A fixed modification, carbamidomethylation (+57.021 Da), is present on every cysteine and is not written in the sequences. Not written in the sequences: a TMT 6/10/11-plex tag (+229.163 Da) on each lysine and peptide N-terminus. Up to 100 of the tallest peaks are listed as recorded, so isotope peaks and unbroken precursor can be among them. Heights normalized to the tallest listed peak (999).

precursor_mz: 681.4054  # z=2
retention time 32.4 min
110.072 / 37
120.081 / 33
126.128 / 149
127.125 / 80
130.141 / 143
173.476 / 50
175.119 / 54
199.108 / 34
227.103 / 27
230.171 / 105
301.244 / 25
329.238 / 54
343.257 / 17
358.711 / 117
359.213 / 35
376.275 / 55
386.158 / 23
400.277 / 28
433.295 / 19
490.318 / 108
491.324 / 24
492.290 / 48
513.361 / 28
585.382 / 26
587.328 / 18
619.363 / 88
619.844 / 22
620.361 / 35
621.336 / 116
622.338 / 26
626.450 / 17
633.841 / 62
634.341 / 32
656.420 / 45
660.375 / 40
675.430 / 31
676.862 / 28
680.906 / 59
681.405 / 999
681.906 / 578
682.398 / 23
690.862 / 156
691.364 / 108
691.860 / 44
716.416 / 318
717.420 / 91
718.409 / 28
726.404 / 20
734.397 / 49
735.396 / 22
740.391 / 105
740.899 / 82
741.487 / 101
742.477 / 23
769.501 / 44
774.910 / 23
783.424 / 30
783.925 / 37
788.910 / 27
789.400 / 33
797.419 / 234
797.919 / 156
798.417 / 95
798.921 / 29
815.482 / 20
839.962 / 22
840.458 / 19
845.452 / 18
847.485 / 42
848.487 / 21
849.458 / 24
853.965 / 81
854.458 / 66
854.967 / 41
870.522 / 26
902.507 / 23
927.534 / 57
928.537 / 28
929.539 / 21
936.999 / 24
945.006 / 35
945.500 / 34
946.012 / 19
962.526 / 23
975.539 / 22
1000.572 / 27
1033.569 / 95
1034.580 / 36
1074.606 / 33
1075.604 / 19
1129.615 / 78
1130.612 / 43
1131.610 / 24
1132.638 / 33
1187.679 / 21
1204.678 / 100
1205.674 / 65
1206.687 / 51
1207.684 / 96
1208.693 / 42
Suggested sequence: VALLDEGFLR [near certain]
Modifications: only the fixed ones
Calculated mass: 1360.7917 Da
Matched intensity: 42%
Bond coverage: 9 of 9
Species: Chlamydomonas reinhardtii
Precursor neutral mass: 1360.796 Da
Annotation:
- 120.081: F immonium
- 126.128: tag reporter
- 127.125: tag reporter
- 130.141: tag reporter
- 175.119: y1
- 230.171: whole tag
- 301.244: a1
- 329.238: b1
- 400.277: b2
- 492.290: y4
- 513.361: b3
- 621.336: y5
- 622.338: y5 iso1
- 626.450: b4
- 681.405: prec++
- 681.906: prec++ iso1
- 849.458: y7
- 870.522: b6
- 927.534: b7
- 928.537: b7 iso1
- 929.539: b7 iso2
- 962.526: y8
- 1033.569: y9
- 1034.580: y9 iso1
- 1074.606: b8
- 1075.604: b8 iso1
- 1187.679: b9

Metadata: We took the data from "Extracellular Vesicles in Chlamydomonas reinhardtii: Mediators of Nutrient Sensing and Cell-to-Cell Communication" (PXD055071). The sample analysed here came from Chlamydomonas reinhardtii. Proteins were subjected to digestion with trypsin. Setup: Orbitrap Fusion, HCD.